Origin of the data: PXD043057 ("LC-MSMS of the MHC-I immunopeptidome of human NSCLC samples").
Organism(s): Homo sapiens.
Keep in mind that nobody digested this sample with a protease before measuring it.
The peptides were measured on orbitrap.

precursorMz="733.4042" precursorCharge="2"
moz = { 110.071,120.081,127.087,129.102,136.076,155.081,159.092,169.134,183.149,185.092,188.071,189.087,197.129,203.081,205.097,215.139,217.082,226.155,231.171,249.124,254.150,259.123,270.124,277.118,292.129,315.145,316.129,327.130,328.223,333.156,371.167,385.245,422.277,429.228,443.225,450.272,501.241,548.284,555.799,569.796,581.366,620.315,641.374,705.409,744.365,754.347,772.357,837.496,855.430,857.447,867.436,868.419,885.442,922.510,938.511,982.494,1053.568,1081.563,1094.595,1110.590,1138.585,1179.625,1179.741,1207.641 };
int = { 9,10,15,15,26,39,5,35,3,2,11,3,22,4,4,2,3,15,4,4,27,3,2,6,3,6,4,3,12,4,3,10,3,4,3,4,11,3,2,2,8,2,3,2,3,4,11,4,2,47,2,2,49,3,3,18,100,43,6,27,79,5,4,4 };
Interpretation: SEQRPSSLPVGPVL [almost certain, 99%]
Calculated mass: 1464.7936 Da; Precursor error: +0.1 ppm; Explained intensity: 61%; Bond coverage: 8 of 13; Organism: Homo sapiens
Annotated peaks: [(189.09, "a2"), (217.08, "b2"), (231.17, "y2"), (254.15, "internal PVG"), (327.13, "b3-H2O"), (328.22, "y3"), (385.25, "y4"), (443.23, "b8 2+"), (450.27, "internal PVGPV"), (501.24, "b4"), (569.80, "b11 2+"), (581.37, "y6"), (744.37, "a7"), (754.35, "b7-H2O"), (772.36, "b7"), (857.45, "a8"), (867.44, "b8-H2O"), (868.42, "b8-NH3"), (885.44, "b8"), (982.49, "b9"), (1053.57, "a10"), (1081.56, "b10"), (1110.59, "a11"), (1138.59, "b11")]